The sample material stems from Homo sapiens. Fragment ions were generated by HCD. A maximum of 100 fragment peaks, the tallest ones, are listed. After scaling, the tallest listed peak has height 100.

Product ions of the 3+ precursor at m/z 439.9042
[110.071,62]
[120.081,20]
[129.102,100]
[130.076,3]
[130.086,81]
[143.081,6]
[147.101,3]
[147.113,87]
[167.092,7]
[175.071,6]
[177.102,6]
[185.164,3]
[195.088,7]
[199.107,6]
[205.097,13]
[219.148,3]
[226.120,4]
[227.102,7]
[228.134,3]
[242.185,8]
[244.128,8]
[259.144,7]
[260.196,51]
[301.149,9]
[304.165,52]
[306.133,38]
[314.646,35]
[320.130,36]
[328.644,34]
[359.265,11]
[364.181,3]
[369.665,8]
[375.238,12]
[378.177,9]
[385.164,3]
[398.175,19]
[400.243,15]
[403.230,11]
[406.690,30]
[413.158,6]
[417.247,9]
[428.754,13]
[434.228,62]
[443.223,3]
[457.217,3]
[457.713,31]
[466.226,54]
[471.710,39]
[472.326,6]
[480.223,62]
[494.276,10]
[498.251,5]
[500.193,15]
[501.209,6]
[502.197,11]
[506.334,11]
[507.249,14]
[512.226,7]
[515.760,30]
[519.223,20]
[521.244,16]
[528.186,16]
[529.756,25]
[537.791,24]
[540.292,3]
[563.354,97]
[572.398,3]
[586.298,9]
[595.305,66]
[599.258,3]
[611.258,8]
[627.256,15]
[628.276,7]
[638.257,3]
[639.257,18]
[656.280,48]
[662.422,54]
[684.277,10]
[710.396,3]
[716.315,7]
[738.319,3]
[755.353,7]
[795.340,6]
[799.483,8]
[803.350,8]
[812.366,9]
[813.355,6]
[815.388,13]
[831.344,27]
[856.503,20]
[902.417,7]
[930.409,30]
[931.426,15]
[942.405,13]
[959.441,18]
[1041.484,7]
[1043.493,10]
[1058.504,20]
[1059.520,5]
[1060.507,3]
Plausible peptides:
1) KDSMGHVGFVIK, probability 99%
Mods: none
Precursor mass error: -0.2 ppm
Intensity explained: 73%
Backbone bonds with an ion: 11 of 11
From protein: Syntenin-2 (SDCBP2, Q9H190)
Stretches of unproven order: none
Peak identities: imm(H) at 110.071, imm(F) at 120.081, y1-H2O at 129.102, y1-NH3 at 130.086, y1 at 147.113, GH-CO internal at 167.092, GF-CO internal at 177.102, GH internal at 195.088, GF internal at 205.097, b2-H2O at 226.120, b2-NH3 at 227.102, y2-H2O at 242.185, b2 at 244.128, y2 at 260.196, VGF internal at 304.165, b6-NH3++ at 320.130, b6++ at 328.644, y3 at 359.265, b7-NH3++ at 369.665, b7++ at 378.177, b8-NH3++ at 398.175, y7++ at 400.243, VGFV internal at 403.230, b8++ at 406.690, SMGH internal at 413.158, GFVI internal at 417.247, y8++ at 428.754, parent-NH3+++ at 434.228, b9-NH3++ at 471.710, b9++ at 480.223, y9++ at 494.276, b5-H2O at 501.209, b5-NH3 at 502.197, y4 at 506.334, b5 at 519.223, b10-NH3++ at 521.244, b10++ at 529.756, y10++ at 537.791, y5 at 563.354, b11++ at 586.298, y11++ at 595.305, b6-NH3 at 639.257, b6 at 656.280, y6 at 662.422, b7-NH3 at 738.319, b7 at 755.353, b8-NH3 at 795.340, y7 at 799.483, b8 at 812.366, y8 at 856.503, b9-NH3 at 942.405, b9 at 959.441, b10-NH3 at 1041.484, b10 at 1058.504